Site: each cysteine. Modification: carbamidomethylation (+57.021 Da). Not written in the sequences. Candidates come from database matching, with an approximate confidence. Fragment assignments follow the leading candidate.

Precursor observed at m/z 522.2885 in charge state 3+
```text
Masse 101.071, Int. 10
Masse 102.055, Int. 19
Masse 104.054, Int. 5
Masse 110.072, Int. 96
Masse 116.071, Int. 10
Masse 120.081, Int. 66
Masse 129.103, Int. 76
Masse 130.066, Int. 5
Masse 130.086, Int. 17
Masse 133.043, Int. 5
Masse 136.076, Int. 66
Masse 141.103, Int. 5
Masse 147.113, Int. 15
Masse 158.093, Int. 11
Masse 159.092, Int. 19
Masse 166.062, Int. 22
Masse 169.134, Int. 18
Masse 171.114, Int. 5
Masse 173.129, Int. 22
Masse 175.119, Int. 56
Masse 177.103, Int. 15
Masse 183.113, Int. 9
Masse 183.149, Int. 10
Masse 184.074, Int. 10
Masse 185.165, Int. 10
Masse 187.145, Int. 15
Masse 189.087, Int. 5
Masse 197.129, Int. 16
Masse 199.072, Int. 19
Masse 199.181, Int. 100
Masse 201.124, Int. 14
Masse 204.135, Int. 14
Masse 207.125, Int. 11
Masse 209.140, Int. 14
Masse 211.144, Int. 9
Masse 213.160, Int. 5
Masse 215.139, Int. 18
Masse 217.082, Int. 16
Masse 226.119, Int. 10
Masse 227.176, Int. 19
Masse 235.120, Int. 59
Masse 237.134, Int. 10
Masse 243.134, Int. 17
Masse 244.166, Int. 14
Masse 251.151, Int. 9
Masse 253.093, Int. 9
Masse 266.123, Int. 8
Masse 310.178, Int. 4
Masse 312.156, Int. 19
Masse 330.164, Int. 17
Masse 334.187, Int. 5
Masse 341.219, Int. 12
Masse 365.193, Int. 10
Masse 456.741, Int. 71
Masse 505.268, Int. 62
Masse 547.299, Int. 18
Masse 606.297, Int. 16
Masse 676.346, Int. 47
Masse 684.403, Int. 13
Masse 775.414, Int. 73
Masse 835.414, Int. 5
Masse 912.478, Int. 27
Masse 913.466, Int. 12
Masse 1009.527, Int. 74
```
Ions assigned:
175.119  y1
547.299  y4
676.346  y5
775.414  y6
912.478  y7
456.741  y7(2+)
1009.527  y8
505.268  y8(2+)
227.176  b2
158.093  y1-NH3
330.164  y5-NH3(2+)
199.181  a2
173.129  SL-CO internal
183.113  SL-H2O internal
183.149  LP-CO internal
185.165  IV-CO internal
189.087  ES-CO internal
199.072  ES-H2O internal
201.124  SL internal
207.125  PH-CO internal
209.140  HV-CO internal
211.144  LP internal
213.160  IV internal
215.139  LE-CO internal
217.082  ES internal
235.120  PH internal
237.134  HV internal
243.134  LE internal
334.187  PHV internal
102.055  imm(E)
110.072  imm(H)
133.043  imm(C(cam))
Suggested sequence: LLESLPHVECIVR
Conf.: 99%
Could also be: none close
Bonds covered: 7 of 12; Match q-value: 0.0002; Protein: GTP cyclohydrolase II (rib-4, Q1K5V5); Residues the ladder does not order: E3-L5, C10-V12

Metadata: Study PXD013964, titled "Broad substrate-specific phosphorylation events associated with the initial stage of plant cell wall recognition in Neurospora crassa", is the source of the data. Sample organism: Neurospora crassa. Recorded for this sample: strain: FGSC 2489; genotype: wild type; medium: Vogel's salts, pre-grown on 2% sucrose; treatment: D-galacturonic acid + L-rhamnose; dose: 1 mM each; time: 2 minute. Proteins were cut into peptides with trypsin. Instrument: Q Exactive.